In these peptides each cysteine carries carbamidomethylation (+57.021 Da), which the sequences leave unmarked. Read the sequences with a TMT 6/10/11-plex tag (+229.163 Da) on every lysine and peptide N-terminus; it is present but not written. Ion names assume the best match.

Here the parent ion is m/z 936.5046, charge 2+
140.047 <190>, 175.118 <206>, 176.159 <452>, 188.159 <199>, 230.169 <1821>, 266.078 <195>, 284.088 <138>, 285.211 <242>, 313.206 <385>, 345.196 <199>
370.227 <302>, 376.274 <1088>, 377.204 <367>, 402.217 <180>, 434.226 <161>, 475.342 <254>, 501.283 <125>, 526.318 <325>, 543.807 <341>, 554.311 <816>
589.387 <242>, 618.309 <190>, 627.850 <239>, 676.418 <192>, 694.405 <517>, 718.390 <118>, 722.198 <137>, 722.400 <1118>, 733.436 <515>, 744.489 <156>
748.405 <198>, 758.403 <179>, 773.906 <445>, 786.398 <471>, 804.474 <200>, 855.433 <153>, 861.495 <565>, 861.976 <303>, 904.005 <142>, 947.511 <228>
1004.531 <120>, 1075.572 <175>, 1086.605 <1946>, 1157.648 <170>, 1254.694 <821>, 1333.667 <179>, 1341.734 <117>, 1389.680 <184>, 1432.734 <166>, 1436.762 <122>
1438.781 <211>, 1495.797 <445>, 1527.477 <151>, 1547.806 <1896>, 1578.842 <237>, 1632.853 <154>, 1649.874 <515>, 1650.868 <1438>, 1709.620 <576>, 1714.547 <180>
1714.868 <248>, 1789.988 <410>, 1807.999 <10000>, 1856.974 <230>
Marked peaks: y9 (1086.605); tag ion (230.169); b6-64 (722.400); y1 (376.274); y11 (1254.694); b4-64 (554.311); y7 (861.495); y5 (733.436); b6 (786.398); y14 (1495.797); b1 (377.204); y9^2 (543.807); b2-64 (370.227); y2 (475.342); y3 (589.387); y11^2 (627.850); b8-64 (947.511); y13 (1438.781); y6 (804.474); y14^2 (748.405); y4 (676.418); b4 (618.309); a6 (758.403); b13-64 (1333.667); b10-64 (1075.572); y10 (1157.648); b14-64 (1432.734); b2 (434.226); b9-64 (1004.531); y12 (1341.734)
Putative peptide: M(+15.99)GPSPAPQGAGSNVK (secure)
Modified residues: oxidation on M1
Elemental formula: C74[13C]8H136N20[15N]2O25S
Monoisotopic mass: 1870.9977 Da
Precursor mass error: -1.6 ppm
Matched intensity: 40%
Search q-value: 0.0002
Source protein: Ras-related protein Rab-1A (NEMVEDRAFT_v1g167582, A7S806)
Position in protein: 176-190
Precursor neutral mass: 1870.995 Da
Order not fixed by the main ion series: P7-Q8

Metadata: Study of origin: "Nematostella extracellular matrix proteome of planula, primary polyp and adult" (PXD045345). Source organism: Nematostella vectensis. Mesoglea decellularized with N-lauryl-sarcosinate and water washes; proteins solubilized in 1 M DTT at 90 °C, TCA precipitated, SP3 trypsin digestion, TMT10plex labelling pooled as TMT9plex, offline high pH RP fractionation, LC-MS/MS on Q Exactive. Conditions of this sample: material: decellularized mesoglea (extracellular matrix). Enzymatic digestion was performed using trypsin. Instrument for these spectra: Q Exactive.